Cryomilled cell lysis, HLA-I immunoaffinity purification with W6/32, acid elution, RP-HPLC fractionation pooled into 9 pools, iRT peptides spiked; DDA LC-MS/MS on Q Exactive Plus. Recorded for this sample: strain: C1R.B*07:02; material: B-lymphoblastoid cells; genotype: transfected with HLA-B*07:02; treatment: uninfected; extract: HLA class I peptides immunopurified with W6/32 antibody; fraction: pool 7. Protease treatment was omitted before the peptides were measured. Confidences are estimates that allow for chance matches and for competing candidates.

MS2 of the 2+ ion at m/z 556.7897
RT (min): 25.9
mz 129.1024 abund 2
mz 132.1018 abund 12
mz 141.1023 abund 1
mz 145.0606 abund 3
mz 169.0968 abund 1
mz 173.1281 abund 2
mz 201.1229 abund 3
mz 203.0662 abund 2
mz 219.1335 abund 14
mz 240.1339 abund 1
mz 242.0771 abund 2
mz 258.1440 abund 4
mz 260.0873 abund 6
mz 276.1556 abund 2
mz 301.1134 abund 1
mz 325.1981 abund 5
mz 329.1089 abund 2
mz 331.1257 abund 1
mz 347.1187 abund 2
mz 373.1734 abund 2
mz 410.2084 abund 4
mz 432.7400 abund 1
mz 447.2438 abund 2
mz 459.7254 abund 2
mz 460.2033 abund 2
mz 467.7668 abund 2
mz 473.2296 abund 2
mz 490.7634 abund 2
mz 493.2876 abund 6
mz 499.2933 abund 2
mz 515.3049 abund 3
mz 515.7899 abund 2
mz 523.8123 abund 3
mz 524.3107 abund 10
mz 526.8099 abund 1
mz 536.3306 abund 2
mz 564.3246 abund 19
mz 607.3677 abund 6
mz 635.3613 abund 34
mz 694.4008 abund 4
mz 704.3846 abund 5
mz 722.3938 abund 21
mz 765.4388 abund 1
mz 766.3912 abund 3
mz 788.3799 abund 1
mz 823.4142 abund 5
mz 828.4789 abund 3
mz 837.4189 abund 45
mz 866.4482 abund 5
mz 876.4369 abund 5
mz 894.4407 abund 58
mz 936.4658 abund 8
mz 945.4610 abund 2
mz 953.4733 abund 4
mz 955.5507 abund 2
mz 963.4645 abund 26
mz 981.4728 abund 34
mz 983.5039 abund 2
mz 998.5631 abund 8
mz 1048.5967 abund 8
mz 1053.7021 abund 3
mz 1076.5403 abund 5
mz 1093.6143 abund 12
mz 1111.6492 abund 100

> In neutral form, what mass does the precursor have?
1111.565 Da, which is the difference m/z − 1.00728 multiplied by 2.

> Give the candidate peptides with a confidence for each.
APRPAAASDGSL, probability 0.99

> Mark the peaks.
132.1018 is y(1), 141.1023 is a(2), 145.0606 is internal GS, 169.0968 is b(2), 201.1229 is y(2)-H2O, 203.0662 is internal SD, 219.1335 is y(2), 240.1339 is internal PAA, 242.0771 is internal SDG-H2O, 258.1440 is y(3)-H2O, 260.0873 is internal SDG, 276.1556 is y(3), 325.1981 is b(3), 331.1257 is internal ASDG, 347.1187 is internal SDGS, 373.1734 is y(4)-H2O, 410.2084 is b(9)-H2O 2+, 460.2033 is y(5)-H2O, 493.2876 is b(5), 536.3306 is a(6), 564.3246 is b(6), 607.3677 is a(7), 635.3613 is b(7), 694.4008 is a(8), 704.3846 is b(8)-H2O, 722.3938 is b(8), 788.3799 is y(9), 837.4189 is b(9), 866.4482 is a(10), 876.4369 is b(10)-H2O, 894.4407 is b(10), 953.4733 is a(11), 963.4645 is b(11)-H2O, 981.4728 is b(11)

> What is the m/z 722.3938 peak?
Identity of m/z 722.3938: b(8) - the first 8 residues (APRPAAAS), charge 1+.

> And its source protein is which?
DNA-directed RNA polymerase I subunit RPA43 (POLR1F, Q3B726), residues 8 to 19.

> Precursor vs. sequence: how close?
The error is +2.4 ppm relative to the theoretical m/z of 556.7884.

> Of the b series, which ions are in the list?
b2, b3, b5, b6, b7, b8, b9, b10 and b11.